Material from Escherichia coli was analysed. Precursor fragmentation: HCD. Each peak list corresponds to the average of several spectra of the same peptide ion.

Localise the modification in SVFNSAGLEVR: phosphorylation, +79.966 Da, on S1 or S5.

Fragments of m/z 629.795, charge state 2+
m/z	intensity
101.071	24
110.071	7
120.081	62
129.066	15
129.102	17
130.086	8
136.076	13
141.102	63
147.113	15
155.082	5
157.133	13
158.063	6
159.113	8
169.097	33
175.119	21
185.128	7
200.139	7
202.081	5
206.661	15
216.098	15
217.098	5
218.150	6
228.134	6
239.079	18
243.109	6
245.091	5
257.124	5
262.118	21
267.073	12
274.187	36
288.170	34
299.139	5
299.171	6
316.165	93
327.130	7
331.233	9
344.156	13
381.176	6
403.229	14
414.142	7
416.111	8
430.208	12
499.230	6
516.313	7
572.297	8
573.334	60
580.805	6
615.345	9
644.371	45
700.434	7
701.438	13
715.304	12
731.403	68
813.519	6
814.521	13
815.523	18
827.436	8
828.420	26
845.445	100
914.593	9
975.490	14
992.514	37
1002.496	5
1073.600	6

Answer: S1 (S[Phospho]VFNSAGLEVR). It is S1, and not S5, that fits y7 at 731.403, y8 at 845.445 and y9 at 992.514.

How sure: 99%
Fragment ions:
  175.12 y1 +R
  274.19 y2 +V
  403.23 y3 +E
  516.31 y4 +L
  573.33 y5 +G
  644.37 y6 +A
  731.40 y7 +S
  845.45 y8 +N
  992.51 y9 +F
  267.07 b2 +S[Phospho]V
  414.14 b3 +F
  827.44 y8-18
  828.42 y8-17
  975.49 y9-17
  169.10 b2-98
  316.17 b3-98
  430.21 b4-98
  239.08 a2
  580.81 p-98^2
  101.07 internal AG-28
  129.07 internal AG
  202.08 internal NS
  216.10 internal SAG
  262.12 internal FN
  120.08 F immonium
  217.10 internal SAG 13C